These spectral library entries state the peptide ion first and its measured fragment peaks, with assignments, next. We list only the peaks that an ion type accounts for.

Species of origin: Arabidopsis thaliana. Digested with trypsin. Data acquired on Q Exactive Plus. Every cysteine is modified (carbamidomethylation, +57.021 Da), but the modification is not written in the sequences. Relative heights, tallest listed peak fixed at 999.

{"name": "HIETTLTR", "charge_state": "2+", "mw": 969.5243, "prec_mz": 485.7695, "peak_mz": [74.061,86.097,102.055,110.072,112.087,158.092,175.119,187.144,215.139,223.155,251.150,259.140,276.167,362.182,380.194,389.250,476.764,490.296,591.344,702.380,720.389,833.473], "intensity": [44,203,30,999,19,32,185,19,30,840,374,30,16,80,32,14,35,28,145,66,802,399], "ann": ["Imm-T","Imm-L/I","Imm-E","Imm-H","Imm-R-NH3","y1-NH3","y1","internal TL-CO","internal TL","a2","b2","y2-NH3","y2","b3-H2O","b3","y3","p-H2O(2+)","y4","y5","y6-H2O","y6","y7"]}
Conf.: near certain

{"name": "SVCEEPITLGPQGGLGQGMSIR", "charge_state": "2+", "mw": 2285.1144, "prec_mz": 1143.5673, "peak_mz": [175.119,183.149,187.107,211.143,290.080,294.181,312.192,347.138,375.235,419.123,458.168,476.182,516.178,563.296,577.231,587.210,605.223,748.376,815.355,841.453,918.489,975.501,1200.611,1240.592,1257.636,1370.723,1471.770,1584.838,1681.904], "intensity": [84,43,66,36,105,58,49,73,47,308,34,70,51,90,41,80,110,136,51,131,59,91,345,46,999,216,382,53,528], "ann": ["y1","internal PI-CO","b2","internal PI","internal CE","internal PIT-H2O","internal PIT","b3","y3","internal CEE","b4-H2O","b4","internal CEEP","y5","a5","b5-H2O","b5","y7","b7","y17(2+)","y9","y10","y12","y13-NH3","y13","y14","y15","y16","y17"]}
Conf.: near certain

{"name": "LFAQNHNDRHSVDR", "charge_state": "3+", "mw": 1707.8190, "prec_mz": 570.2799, "peak_mz": [120.081,159.113,175.119,187.108,191.118,219.113,233.165,261.160,332.195,385.208,476.248,483.562,499.741,532.585,568.272,613.300,616.779,617.301,625.294,680.310,680.810,689.322,715.835,716.329,724.840,769.405,789.370,789.862,798.374], "intensity": [768,93,442,38,43,41,660,237,41,71,39,153,64,151,178,88,87,45,321,59,151,243,79,202,999,38,37,87,334], "ann": ["Imm-F","internal SV-CO","y1","internal SV","internal FA-CO","internal FA","a2","b2","b3","y6(2+)","y4","y12(3+)","y8(2+)","y13(3+)","y9(2+)","y5","y10-NH3(2+)","b10(2+)","y10(2+)","y11-H2O(2+)","y11-NH3(2+)","y11(2+)","y12-H2O(2+)","y12-NH3(2+)","y12(2+)","y6","y13-H2O(2+)","y13-NH3(2+)","y13(2+)"]}
Conf.: near certain

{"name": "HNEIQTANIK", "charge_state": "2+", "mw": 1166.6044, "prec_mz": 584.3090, "peak_mz": [84.045,84.081,86.097,87.056,102.055,110.072,129.102,130.086,147.112,252.109,260.197,353.170,363.141,374.237,381.152,494.233,511.250,546.324,575.304,622.292,766.379,794.380,891.397,908.419,916.496,1030.559], "intensity": [75,204,369,85,63,999,416,130,253,165,87,65,53,50,89,84,48,72,50,77,57,62,50,105,111,169], "ann": ["Imm-E-H2O","Imm-K-NH3","Imm-L/I","Imm-N","Imm-E","Imm-H","y1-H2O","y1-NH3","y1","b2","y2","b6-H2O(2+)","b3-H2O","y3","b3","b4","b9(2+)","y5","p-H2O(2+)","b5","a7","b7","b8-NH3","b8","y8","y9"]}
Conf.: near certain

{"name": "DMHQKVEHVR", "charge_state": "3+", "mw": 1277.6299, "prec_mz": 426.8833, "peak_mz": [101.071,102.055,104.053,110.071,175.119,206.126,219.079,261.643,274.187,344.861,384.134,411.246,439.253,439.748,512.194,516.788,540.288,639.359,767.454,895.509], "intensity": [122,312,208,999,661,143,390,131,361,270,136,360,272,339,111,465,457,211,140,102], "ann": ["Imm-Q","Imm-E","Imm-M","Imm-H","y1","y3(2+)","a2","y4-H2O(2+)","y2","y8(3+)","b3","y3","y7-H2O(2+)","y7-NH3(2+)","b4","y8(2+)","y4","y5","y6","y7"]}
Conf.: near certain